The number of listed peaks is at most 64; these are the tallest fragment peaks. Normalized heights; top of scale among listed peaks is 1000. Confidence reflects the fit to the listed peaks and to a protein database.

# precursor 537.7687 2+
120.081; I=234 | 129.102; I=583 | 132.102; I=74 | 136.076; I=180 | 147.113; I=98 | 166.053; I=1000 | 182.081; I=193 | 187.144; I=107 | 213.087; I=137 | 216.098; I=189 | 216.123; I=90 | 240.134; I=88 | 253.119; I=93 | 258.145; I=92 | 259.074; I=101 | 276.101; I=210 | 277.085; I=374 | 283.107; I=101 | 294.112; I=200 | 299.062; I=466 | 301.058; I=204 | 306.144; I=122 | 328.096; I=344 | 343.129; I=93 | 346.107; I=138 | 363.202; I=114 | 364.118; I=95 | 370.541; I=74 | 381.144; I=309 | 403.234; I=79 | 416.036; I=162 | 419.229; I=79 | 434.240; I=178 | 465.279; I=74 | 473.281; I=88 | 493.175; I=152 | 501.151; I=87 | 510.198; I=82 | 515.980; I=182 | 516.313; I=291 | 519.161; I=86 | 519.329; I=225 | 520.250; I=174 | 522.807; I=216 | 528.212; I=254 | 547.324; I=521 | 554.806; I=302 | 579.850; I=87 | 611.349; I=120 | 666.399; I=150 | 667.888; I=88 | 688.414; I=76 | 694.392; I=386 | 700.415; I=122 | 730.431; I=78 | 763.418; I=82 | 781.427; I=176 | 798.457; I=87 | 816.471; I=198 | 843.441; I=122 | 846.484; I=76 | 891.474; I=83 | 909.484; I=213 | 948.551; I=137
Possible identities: {"KYAALFSQM[+15.9949]": 0.99}
Modified residues: oxidation on M9
Chemical formula: C49H75N11O14S
Error: +1.2 ppm
Explained intensity: 46%
Cleavages seen: 6 of 8
Fragment annotation:
m/z 166.053: y(1)
m/z 294.112: y(2)
m/z 381.144: y(3)
m/z 528.212: y(4)
m/z 363.202: b(3)
m/z 434.240: b(4)
m/z 547.324: b(5)
m/z 694.392: b(6)
m/z 781.427: b(7)
m/z 909.484: b(8)
m/z 276.101: y(2)-H2O
m/z 277.085: y(2)-NH3
m/z 364.118: y(3)-NH3
m/z 510.198: y(4)-H2O
m/z 763.418: b(7)-H2O
m/z 891.474: b(8)-H2O
m/z 519.329: a(5)
m/z 666.399: a(6)
m/z 306.144: internal YAA
m/z 403.234: internal AALF
m/z 419.229: internal YAAL
m/z 120.081: imm F
m/z 136.076: imm Y

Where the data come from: Origin (species): Homo sapiens. Conditions of this sample: extract: HLA-I bound peptides (immunoprecipitation). The peptides under study were measured in the absence of a protease digestion step. For these measurements the instrument was Orbitrap Fusion Lumos and fragmentation was done by HCD.